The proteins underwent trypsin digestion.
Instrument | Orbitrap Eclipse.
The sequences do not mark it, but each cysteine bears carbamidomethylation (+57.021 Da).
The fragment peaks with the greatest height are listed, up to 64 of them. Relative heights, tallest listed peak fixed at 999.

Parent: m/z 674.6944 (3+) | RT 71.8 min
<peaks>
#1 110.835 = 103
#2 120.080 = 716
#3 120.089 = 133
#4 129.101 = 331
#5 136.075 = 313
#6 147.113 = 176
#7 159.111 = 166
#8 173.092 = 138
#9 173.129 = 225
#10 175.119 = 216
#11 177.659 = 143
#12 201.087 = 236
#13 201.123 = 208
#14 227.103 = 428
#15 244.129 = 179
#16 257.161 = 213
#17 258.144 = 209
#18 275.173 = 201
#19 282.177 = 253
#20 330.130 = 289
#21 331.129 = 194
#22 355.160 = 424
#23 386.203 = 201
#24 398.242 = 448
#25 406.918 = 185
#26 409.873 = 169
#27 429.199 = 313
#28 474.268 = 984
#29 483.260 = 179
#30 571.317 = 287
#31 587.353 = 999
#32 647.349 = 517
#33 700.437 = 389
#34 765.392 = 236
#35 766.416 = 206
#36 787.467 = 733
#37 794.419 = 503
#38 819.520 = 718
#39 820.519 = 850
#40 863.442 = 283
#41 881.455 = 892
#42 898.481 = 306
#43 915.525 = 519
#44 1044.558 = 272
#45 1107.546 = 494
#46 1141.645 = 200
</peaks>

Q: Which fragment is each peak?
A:
imm F 120.08
y1-H2O 129.10
y1 147.11
int(SL-CO) 173.13
int(SL) 201.12
int(PE) 227.10
y2-H2O 257.16
y2-NH3 258.14
y2 275.17
int(PEQ) 355.16
y3-NH3 386.20
y4 474.27
b5-NH3 483.26
y10++ 571.32
y5 587.35
b6 647.35
y6 700.44
y7 787.47
b7 794.42
b8-H2O 863.44
b8 881.46
y8 915.53
y9 1044.56
b10 1107.55

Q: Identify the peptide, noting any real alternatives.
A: KVSANFFSPEQSLIAQQK
Estimated probability: 99%
Other candidates: none found

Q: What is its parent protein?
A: Kinesin heavy chain, putative (TGME49_273560, A0A125YU28), residues 443 to 460.